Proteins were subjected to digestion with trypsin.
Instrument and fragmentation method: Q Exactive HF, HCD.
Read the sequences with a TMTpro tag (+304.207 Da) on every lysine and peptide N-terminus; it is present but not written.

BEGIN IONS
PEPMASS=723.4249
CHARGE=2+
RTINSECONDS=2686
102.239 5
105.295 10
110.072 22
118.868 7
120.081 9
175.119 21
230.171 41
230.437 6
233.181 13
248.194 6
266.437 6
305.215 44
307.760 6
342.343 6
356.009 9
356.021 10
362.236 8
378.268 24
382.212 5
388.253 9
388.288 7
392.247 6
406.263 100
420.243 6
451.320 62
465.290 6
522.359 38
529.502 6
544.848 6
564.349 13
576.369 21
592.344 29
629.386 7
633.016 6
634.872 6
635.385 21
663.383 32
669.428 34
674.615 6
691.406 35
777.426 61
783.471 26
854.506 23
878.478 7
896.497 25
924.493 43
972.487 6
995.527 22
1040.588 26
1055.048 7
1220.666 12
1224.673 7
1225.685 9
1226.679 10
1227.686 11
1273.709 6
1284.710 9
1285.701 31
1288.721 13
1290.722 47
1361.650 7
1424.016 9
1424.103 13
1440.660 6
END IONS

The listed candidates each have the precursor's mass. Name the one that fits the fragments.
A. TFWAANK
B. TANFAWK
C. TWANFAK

C = TWANFAK. In terms of matched b and y ions, the counts are 4 for A, 4 for B and 12 for C.

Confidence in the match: secure
Explained peaks:
mz,ion
451.320,y1
522.359,y2
669.428,y3
783.471,y4
854.506,y5
1040.588,y6
406.263,b1
592.344,b2
663.383,b3
777.426,b4
924.493,b5
995.527,b6
378.268,a1
564.349,a2
635.385,a3
896.497,a5
120.081,immonium F
305.215,whole tag